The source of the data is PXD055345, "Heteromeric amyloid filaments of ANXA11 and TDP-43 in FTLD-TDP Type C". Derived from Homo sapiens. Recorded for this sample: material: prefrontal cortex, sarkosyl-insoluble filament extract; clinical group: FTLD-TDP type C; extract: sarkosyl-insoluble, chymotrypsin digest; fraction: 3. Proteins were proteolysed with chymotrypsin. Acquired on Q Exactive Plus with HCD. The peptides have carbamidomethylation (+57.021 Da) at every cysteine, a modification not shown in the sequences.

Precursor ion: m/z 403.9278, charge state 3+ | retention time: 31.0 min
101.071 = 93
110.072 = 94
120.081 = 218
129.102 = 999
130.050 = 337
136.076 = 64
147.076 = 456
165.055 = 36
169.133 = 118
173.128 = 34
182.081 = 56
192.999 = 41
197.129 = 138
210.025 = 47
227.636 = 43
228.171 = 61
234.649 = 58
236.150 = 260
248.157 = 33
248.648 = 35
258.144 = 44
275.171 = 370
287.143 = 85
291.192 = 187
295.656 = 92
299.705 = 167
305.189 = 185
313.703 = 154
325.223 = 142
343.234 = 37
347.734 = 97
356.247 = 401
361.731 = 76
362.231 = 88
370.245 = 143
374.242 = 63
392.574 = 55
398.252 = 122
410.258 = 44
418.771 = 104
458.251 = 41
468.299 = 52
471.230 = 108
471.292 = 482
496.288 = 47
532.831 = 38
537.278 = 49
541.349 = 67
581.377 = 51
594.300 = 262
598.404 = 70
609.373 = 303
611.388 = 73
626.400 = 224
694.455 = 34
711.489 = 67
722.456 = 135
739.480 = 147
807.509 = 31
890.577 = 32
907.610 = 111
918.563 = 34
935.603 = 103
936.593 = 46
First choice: KERVLIPVKQ (0.99)
Molecular formula: C55H100N16O14; Precursor error: +0.9 ppm; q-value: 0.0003; Source protein: KH domain-containing, RNA-binding, signal transduction-associated protein 1 (KHDRBS1, Q07666); Position in protein: 157-166; Taxon: Homo sapiens; Neutral mass: 1208.762 Da; Peptide ends: one end was not made by the enzyme; Residues the ladder does not order: K1-E2, R3-L5
Labelled peaks:
y1: 147.076
y2: 275.171
y3: 374.242
y4: 471.292
y4 2+: 236.150
b2: 258.144
b5: 626.400
b5 2+: 313.703
b6: 739.480
b6 2+: 370.245
b7 2+: 418.771
b8: 935.603
y1-NH3: 130.050
y4-NH3 2+: 227.636
y9-NH3 2+: 532.831
b4-NH3: 496.288
b4-H2O 2+: 248.157
b4-NH3 2+: 248.648
b5-NH3: 609.373
b5-NH3 2+: 305.189
b6-NH3: 722.456
b6-NH3 2+: 361.731
b7-NH3 2+: 410.258
a5: 598.404
a6: 711.489
a8: 907.610
precursor-NH3 3+: 398.252
int. PV-CO: 169.133
int. PV: 197.129
int. VK: 228.171
int. PVK: 325.223
Imm-Q: 101.071